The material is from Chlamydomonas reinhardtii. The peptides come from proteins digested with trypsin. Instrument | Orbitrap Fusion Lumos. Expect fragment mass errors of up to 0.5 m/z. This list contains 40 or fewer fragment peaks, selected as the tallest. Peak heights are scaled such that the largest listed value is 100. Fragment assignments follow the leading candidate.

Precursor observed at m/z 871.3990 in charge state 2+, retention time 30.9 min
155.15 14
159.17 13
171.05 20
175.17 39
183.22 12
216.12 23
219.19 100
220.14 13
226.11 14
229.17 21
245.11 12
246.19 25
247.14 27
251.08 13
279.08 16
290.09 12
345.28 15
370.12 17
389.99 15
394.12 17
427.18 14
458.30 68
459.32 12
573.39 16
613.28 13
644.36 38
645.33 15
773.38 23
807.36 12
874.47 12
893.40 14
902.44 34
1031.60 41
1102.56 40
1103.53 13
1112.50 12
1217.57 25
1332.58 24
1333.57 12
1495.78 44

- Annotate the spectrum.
  175.17,y1
219.19,a2
229.17,b2-H2O or y2-NH3
246.19,y2
247.14,b2
345.28,y3
458.30,y4
459.32,y4 iso1
573.39,y5
644.36,y6
645.33,y6 iso1
773.38,y7
902.44,y8
1031.60,y9
1102.56,y10
1103.53,y10 iso1
1217.57,y11
1332.58,y12
1333.57,y12 iso1
1495.78,y13

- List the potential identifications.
  1) FVYDDAEEEADLVAR, probability 99%

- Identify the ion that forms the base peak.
  For m/z 219.19, the assignment is a2: the first 2 residues (FV), charge 1+, minus CO.

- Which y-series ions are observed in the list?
  y1, y2, y3, y4, y5, y6, y7, y8, y9, y10, y11, y12 and y13.